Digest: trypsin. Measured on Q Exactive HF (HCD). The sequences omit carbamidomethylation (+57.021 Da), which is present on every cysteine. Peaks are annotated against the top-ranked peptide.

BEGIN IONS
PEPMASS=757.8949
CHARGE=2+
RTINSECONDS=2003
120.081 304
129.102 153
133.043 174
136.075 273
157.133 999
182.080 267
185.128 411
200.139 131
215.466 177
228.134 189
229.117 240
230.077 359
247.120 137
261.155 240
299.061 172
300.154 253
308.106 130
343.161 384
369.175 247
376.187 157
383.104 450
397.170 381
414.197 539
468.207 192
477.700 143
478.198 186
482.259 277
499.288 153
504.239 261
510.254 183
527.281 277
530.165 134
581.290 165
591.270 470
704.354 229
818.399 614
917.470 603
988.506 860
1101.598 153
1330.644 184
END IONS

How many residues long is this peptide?
Residue count: 14.

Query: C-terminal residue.
Lysine, i.e. K.

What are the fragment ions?
261.155 is y2 +NK, 504.239 is y4 +NE, 591.270 is y5 +S, 704.354 is y6 +L, 818.399 is y7 +N, 917.470 is y8 +V, 988.506 is y9 +A, 1330.644 is y12 +DNL, 185.128 is b2 +AI, 300.154 is b3 +D, 414.197 is b4 +N, 527.281 is b5 +L, 129.102 is y1-H2O, 397.170 is b4-NH3, 510.254 is b5-NH3, 581.290 is b6-NH3, 157.133 is a2, 499.288 is a5, 200.139 is NL-CO internal, 228.134 is NL internal, 229.117 is ID internal, 230.077 is DN internal, 343.161 is IDN internal

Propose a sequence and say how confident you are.
AIDNLAVNLSNENK (confidence 99%)

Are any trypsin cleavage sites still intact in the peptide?
No, none.

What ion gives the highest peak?
m/z 157.133: a2, the first 2 residues (AI), charge 1+, minus CO.